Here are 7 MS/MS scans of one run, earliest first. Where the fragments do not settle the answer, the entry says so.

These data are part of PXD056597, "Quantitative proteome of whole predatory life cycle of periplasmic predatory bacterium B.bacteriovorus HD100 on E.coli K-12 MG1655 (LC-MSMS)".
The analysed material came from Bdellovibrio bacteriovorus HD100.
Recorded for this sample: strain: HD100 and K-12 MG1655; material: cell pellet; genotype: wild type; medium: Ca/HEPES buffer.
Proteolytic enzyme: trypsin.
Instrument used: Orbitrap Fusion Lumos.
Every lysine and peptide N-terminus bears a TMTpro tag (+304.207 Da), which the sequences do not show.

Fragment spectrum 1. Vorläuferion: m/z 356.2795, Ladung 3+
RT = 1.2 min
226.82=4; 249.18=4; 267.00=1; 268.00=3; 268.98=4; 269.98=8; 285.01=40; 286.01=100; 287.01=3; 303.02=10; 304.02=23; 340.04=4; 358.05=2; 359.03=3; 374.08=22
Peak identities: nothing assigned
Leading candidate: unassigned
Neutral mass: 1065.817 Da

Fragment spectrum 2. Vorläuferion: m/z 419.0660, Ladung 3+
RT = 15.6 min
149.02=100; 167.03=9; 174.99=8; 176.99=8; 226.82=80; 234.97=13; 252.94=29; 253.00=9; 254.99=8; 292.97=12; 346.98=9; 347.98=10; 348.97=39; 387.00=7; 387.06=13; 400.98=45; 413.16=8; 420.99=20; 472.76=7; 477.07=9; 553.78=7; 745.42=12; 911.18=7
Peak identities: nothing assigned
Leading candidate: unassigned
Neutral mass: 1254.176 Da

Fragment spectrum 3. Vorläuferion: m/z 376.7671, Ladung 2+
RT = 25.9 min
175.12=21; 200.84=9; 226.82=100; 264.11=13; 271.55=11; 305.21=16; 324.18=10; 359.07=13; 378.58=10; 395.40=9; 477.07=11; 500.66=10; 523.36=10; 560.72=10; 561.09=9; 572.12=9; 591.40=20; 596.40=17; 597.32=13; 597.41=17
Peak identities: nothing assigned
Leading candidate: unassigned
Neutral mass: 751.520 Da

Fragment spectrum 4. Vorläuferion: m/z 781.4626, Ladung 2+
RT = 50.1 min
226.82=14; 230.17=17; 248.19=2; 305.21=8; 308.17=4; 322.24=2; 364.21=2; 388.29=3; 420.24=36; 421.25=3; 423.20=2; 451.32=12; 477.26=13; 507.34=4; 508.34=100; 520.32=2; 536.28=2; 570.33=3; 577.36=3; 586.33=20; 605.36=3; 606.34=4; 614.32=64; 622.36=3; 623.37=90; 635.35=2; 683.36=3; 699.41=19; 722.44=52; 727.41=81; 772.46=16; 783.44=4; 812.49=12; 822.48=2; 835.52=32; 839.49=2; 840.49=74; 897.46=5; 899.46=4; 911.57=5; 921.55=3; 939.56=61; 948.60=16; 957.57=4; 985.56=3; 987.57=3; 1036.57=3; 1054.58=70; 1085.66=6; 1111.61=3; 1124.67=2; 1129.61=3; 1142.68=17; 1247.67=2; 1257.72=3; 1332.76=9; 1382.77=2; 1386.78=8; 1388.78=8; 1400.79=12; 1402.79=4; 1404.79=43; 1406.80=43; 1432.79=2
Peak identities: y1 +K 451.32; y2 +G 508.34; y3 +D 623.37; y5 +VL 835.52; y8 +IGH 1142.68; b1 +D 420.24; b4 +IGH 727.41; b4++ 364.21; b6 +VL 939.56; b7 +D 1054.58; b8 +G 1111.61; y3-H2O 605.36; y3-NH3 606.34; y8-H2O 1124.67; b6-H2O 921.55; b7-H2O 1036.57; a4 699.41; a6 911.57; precursor-H2O++ 772.46; internal IGH 308.17; tag ion 305.21
Leading candidate: DIGHVLDGK, probability 30%
Neutral mass: 1560.911 Da

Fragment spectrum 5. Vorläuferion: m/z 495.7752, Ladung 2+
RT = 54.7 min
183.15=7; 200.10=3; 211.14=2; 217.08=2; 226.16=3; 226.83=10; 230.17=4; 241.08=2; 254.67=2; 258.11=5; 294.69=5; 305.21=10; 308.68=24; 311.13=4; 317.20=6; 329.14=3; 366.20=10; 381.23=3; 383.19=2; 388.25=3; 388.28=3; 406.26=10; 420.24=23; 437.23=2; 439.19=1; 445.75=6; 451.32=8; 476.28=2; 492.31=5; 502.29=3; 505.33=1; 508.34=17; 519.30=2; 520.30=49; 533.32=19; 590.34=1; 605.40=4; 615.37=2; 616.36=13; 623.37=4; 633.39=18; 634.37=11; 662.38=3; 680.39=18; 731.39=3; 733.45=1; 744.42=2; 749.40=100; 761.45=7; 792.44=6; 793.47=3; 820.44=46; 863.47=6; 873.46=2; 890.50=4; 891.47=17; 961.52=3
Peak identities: nothing assigned
Leading candidate: no reliable match
Neutral mass: 989.536 Da

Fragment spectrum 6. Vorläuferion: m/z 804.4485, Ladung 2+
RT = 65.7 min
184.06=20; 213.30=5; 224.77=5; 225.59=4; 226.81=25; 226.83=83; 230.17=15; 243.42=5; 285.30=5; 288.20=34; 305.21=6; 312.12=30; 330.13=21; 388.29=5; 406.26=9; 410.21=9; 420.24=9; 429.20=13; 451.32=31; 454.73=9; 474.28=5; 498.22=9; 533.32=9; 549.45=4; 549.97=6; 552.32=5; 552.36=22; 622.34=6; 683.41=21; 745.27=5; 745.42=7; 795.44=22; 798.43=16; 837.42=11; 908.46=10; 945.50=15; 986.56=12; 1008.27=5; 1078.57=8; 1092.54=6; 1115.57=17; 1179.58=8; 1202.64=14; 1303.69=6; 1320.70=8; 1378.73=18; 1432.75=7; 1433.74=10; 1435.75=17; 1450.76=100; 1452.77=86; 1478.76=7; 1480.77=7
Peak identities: y2 +LR 288.20; y9 986.56; y11 +SE 1202.64; b1 +T 406.26; b3 +SE 622.34; b5 +TN 837.42; b6 +A 908.46; b8 +LG 1078.57; b10 +LE 1320.70; y6-NH3 683.41; precursor-H2O++ 795.44; tag ion 305.21
Leading candidate: TSETNALGLELR, probability 80%
Neutral mass: 1606.882 Da

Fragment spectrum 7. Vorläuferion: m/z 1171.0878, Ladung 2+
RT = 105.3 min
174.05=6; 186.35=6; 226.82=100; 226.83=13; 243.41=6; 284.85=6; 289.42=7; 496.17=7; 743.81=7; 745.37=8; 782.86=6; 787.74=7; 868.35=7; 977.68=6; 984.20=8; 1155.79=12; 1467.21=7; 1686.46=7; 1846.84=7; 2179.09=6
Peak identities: nothing assigned
Leading candidate: unknown
Neutral mass: 2340.161 Da